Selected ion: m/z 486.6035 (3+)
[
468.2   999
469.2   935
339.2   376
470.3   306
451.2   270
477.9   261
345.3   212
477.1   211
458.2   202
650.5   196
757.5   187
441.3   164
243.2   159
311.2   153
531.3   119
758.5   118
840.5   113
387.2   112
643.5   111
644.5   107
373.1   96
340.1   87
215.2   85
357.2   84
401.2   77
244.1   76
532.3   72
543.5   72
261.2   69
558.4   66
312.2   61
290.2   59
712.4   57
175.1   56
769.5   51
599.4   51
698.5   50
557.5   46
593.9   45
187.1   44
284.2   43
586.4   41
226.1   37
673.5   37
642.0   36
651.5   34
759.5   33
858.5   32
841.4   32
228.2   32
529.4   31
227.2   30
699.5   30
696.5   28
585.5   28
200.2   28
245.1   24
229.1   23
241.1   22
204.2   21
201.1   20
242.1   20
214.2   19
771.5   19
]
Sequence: ASLEKELENVGIR (probable)
Modified residues: none | Error: +0.1 ppm | Matched intensity: 15% | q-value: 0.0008 | Protein match: Ribosome-interacting GTPase 2 (RBG2, P53295) | Residues: 158-170 | Taxon: Saccharomyces cerevisiae | Stretches of unproven order: A1-S2, K5-L7, N9-V10, G11-I12
Marked peaks: y1 = 175.1, y3 = 345.3, a4 = 373.1, b4 = 401.2, b8++ = 451.2, b10++ = 557.5, y5 = 558.4, y10++ = 593.9, y11++ = 650.5, b7 = 771.5

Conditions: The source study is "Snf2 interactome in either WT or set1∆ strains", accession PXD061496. Sampled organism(s): Saccharomyces cerevisiae. Proteolytic enzyme: trypsin. For these measurements the instrument was Orbitrap Fusion. MS2 resolution: low (0.5 m/z tolerance).